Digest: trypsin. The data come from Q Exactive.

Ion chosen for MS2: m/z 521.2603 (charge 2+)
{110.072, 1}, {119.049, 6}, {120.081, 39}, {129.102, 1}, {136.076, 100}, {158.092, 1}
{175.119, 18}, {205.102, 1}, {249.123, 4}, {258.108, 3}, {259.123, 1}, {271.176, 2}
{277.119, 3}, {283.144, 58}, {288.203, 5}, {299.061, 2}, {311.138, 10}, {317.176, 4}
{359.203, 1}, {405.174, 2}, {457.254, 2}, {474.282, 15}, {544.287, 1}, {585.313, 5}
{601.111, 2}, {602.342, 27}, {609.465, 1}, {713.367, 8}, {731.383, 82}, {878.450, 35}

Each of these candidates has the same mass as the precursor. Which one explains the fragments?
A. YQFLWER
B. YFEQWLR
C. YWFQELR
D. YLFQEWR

The answer is B. Tally of matched b and y ions: 2 for A, 7 for B, 3 for C and 2 for D.

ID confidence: 99%
Annotation: imm(F) = 120.08 | imm(Y) = 136.08 | y1-NH3 = 158.09 | y1 = 175.12 | internal FE-CO = 249.12 | internal EQ = 258.11 | y2-NH3 = 271.18 | internal FE = 277.12 | a2 = 283.14 | y2 = 288.20 | b2 = 311.14 | internal FEQ = 405.17 | y3-NH3 = 457.25 | y3 = 474.28 | y4-NH3 = 585.31 | y4 = 602.34 | y5-H2O = 713.37 | y5 = 731.38 | y6 = 878.45